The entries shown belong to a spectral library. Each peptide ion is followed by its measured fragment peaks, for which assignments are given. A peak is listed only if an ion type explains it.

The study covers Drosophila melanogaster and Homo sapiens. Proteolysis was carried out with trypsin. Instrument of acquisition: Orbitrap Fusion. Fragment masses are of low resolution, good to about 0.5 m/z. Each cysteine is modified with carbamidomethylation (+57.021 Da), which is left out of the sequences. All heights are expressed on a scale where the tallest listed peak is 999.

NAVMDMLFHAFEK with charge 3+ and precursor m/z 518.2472
120.07	186	Imm-F
129.07	260	y1-H2O
147.10	377	y1
158.03	999	a2
186.05	638	b2
268.01	166	b3-NH3
285.10	458	b3
423.10	244	y3
446.24	275	y7++
494.16	394	y4
511.70	398	y8++
569.23	539	y9++
631.22	460	y5
632.16	252	y5 iso1
634.78	731	y10++
684.09	220	y11++
778.21	724	y6
779.18	302	y6 iso1
891.26	518	y7
1022.29	266	y8
1137.37	389	y9
How sure: almost certain

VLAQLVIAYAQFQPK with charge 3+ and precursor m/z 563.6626
120.10	226	Imm-F
129.11	110	y1-H2O
136.11	999	Imm-Y
185.13	451	a2
213.18	285	b2
244.15	531	y2
354.19	119	y3-H2O
355.20	252	y3-NH3
412.19	224	b4
497.24	156	a5
519.25	319	y4
525.25	401	b5
526.27	121	b5 iso1
624.34	326	b6
625.28	162	b6 iso1
630.21	148	y5-NH3
647.25	292	y5
648.21	147	y5 iso1
718.29	521	y6
719.27	262	y6 iso1
881.33	385	y7
882.37	192	y7 iso1
952.38	270	y8
953.42	164	y8 iso1
1065.44	125	y9
How sure: almost certain